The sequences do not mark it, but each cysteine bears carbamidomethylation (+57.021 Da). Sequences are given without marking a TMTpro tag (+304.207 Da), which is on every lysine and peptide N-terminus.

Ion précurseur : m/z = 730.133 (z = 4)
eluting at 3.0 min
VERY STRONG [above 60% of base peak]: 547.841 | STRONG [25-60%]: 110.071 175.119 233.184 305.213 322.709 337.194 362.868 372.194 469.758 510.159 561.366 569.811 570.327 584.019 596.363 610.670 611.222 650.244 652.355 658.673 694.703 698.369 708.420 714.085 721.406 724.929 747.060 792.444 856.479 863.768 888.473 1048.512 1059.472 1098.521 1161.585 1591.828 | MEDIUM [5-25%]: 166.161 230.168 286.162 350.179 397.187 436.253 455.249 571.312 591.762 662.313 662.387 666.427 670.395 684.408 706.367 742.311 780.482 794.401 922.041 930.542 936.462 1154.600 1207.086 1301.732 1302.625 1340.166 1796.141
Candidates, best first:
#1 VEEKPPNPM(+15.99)EGM(+15.99)TEEQK, probability 90%
Cleavages seen: 5 of 16
Source protein: Chaperone Ric-8A (RIC8A, Q9NPQ8)
Species: Homo sapiens
Neutral mass: 2916.503 Da
Interpreted peaks: 708.420 y3 | 469.758 y5^2 | 547.841 b4^2 | 596.363 b5^2 | 888.473 b10^2 | 561.366 y2-H2O | 305.213 cleaved tag

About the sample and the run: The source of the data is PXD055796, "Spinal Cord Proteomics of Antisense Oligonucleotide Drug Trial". The material is from Homo sapiens. Experimental condition: run type: fraction series; material: spinal cord tissue; extract: high-pH reversed-phase peptide fraction; fraction: 56. Peptides were generated by digestion with trypsin. Instrument: Orbitrap Astral, HCD.